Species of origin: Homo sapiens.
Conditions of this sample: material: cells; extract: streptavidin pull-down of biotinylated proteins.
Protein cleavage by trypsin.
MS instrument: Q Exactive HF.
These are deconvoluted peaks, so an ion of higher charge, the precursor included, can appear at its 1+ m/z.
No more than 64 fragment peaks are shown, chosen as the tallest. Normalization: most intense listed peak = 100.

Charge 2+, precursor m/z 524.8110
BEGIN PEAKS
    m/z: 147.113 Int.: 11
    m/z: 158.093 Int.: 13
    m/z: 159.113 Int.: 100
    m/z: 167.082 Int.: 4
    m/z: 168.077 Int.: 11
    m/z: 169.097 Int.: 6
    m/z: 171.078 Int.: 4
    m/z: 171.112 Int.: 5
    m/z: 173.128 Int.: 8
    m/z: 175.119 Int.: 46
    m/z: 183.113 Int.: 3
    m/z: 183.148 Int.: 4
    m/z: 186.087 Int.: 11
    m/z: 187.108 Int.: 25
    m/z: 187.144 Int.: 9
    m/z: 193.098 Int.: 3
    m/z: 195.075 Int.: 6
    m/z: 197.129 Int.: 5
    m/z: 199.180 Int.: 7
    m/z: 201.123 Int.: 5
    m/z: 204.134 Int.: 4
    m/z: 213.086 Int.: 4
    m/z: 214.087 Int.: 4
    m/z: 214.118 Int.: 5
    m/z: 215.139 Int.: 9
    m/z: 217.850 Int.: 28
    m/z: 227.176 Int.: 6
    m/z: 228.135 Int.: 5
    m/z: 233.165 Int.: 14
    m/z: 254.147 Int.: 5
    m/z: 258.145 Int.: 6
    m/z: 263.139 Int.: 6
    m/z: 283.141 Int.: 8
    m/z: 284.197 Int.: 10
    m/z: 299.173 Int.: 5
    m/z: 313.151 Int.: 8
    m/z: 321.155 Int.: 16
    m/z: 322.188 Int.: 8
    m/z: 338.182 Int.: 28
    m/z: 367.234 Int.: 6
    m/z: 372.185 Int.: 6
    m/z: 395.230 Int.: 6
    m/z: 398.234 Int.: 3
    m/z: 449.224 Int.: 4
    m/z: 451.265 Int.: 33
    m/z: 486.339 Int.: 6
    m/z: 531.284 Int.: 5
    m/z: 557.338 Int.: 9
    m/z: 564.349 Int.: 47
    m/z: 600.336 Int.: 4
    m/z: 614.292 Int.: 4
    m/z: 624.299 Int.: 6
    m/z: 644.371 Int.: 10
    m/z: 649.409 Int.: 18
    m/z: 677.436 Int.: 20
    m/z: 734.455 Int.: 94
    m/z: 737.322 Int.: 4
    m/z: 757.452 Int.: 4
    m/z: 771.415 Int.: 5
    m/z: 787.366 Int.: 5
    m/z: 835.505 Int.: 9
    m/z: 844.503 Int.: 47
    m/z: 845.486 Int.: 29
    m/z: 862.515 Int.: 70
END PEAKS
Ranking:
  SVQGIIIYR (99%)
Modifications: none; Calculated monoisotopic mass: 1047.6077 Da; Matched intensity: 63%; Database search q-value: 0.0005; Precursor neutral mass: 1047.607 Da; Stretches of unproven order: S1-V2
Peaks accounted for: y1 at 175.12; y2 at 338.18; y3 at 451.27; y4 at 564.35; y5 at 677.44; y6 at 734.46; y7 at 862.52; b2 at 187.11; b4 at 372.19; y1-NH3 at 158.09; y2-NH3 at 321.16; y7-NH3 at 845.49; b2-H2O at 169.10; a2 at 159.11; internal-GI at 171.11; internal-QG at 186.09; internal-II-CO at 199.18; internal-II at 227.18; internal-VQ at 228.14; internal-GII at 284.20; internal-QGI at 299.17